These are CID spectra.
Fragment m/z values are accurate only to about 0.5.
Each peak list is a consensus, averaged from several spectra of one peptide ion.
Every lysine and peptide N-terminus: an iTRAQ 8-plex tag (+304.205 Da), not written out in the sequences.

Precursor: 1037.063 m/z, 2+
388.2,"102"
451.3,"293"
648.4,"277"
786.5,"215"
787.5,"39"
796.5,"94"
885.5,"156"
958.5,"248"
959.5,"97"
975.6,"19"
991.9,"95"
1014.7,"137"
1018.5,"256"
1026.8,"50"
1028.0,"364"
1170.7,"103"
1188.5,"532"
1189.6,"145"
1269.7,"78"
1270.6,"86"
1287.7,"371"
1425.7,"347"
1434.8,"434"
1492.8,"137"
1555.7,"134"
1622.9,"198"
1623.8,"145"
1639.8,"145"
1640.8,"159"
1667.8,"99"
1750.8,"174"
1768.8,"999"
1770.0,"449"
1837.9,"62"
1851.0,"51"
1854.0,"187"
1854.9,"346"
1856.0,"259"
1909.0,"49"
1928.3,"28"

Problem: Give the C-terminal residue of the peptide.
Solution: Lysine (K).

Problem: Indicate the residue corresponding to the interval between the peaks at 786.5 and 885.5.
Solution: A gap of 99.0 fits valine (V), residue mass 99.1.

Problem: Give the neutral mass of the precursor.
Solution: 2072.111 Da, from (m/z − 1.00728) × 2.

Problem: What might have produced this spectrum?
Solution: TIEFYTEVFGMK (confidence 99%)

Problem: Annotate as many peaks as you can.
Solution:
ion	m/z
y1	451.3
b3	648.4
y4	786.5
y4 iso1	787.5
y5	885.5
b5	958.5
b5 iso1	959.5
y6	1014.7
prec-H2O²⁺	1028.0
b7-H2O	1170.7
b7	1188.5
b7 iso1	1189.6
b8-H2O	1269.7
b8	1287.7
y9	1425.7
b9	1434.8
b11	1622.9
b11 iso1	1623.8
y11	1667.8